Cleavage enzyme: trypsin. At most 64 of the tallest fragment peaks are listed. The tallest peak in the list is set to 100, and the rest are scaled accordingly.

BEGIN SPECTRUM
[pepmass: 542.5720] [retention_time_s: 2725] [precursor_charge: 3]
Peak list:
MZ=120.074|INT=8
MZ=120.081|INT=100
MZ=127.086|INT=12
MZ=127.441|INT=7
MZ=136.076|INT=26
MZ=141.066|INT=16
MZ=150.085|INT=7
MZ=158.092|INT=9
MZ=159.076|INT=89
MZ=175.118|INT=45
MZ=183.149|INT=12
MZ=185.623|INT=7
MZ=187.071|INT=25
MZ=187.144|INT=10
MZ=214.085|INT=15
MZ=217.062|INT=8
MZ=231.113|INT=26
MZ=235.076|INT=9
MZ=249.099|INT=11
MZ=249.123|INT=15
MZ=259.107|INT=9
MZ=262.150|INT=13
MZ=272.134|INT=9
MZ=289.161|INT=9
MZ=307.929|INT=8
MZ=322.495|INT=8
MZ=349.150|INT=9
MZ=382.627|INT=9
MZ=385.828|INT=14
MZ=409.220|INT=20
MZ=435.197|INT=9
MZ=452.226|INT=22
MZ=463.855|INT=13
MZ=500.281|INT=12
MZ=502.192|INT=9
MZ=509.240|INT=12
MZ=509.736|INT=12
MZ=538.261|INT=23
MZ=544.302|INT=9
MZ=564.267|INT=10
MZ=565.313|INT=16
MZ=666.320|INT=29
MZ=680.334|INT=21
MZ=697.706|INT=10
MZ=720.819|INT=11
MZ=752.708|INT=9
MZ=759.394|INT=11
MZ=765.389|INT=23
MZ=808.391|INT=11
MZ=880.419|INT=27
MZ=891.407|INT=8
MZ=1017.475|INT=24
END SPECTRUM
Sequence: DAFM[Oxidation]QHDVQEFSR (99%)
From protein: ubiquitinyl hydrolase 1 (PTSG_03791, F2U5E4)
Residues: 298-310
Measured neutral mass: 1624.694 Da
Order not shown by the fragments: D1-A2, F3-Q5
Annotated peaks: 120.081 is imm F, 159.076 is a2, 175.118 is y1, 666.320 is y5, 880.419 is y7, 187.071 is b2, 1017.475 is y8, 538.261 is y4, 765.389 is y6, 409.220 is y3, 262.150 is y2, 509.240 is y8^2, 564.267 is y9-H2O^2, 158.092 is y1-NH3